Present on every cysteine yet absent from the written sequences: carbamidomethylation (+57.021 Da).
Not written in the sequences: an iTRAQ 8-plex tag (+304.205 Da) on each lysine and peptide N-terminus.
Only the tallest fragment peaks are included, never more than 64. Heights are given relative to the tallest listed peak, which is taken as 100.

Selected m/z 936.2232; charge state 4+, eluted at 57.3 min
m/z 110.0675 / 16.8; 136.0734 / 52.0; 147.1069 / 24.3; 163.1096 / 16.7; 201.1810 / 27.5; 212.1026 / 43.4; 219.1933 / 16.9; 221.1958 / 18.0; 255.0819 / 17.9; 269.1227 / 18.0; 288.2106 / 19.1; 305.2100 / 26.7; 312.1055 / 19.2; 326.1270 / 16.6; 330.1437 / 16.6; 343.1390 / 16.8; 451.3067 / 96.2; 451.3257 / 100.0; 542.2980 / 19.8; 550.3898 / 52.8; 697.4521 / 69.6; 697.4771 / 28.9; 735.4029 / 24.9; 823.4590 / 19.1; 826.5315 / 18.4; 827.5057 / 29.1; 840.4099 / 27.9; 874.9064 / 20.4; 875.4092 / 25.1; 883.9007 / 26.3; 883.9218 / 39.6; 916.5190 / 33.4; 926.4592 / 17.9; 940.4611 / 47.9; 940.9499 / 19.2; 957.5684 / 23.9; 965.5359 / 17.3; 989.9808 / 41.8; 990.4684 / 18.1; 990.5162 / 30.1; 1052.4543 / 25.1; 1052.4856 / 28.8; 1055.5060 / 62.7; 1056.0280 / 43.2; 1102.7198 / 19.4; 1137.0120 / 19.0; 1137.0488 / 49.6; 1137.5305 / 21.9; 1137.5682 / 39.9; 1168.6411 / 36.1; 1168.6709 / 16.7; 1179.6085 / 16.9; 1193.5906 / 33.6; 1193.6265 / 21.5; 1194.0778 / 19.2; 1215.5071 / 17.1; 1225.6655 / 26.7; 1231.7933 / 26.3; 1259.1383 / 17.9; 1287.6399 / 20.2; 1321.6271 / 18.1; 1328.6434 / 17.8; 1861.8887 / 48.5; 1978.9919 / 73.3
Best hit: TAEEDSDYLVDHSIVMYLMGPNMEFVK
Confidence: 0.90
Modified residues: only the fixed ones
Chemical formula: C152[13C]14H257N37[15N]2O52S3
Calculated monoisotopic mass: 3740.8237 Da
Mass error: +10.7 ppm
Bonds covered: 14 of 26
Organism: Arachis hypogaea
Order not shown by the fragments: T1-D7, Y8-L9, V10-H12, P21-E24
What each peak is: immonium Y 136.07, internal-PN 212.10, y1 451.33, y2 550.39, y3 697.45, y10^2 735.40, b12^2 840.41, b13-H2O^2 874.91, b13-H2O^2 isotope 875.41, b13^2 883.90, b14^2 940.46, b15^2 989.98, b7 1052.45, b16^2 1055.51, b17^2 1137.05, y7 1168.64, b18^2 1193.59, y8 1225.67, b20^2 1287.64, b9 1328.64, b14-H2O 1861.89, b15 1978.99

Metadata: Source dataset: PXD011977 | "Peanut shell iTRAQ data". Source species: Arachis hypogaea. The sample: run type: fraction series; material: shell; extract: high-pH reversed-phase peptide fraction; itraq channels: mixed treatment conditions. The digest was prepared with trypsin. Mass spectrometer used: TripleTOF 5600.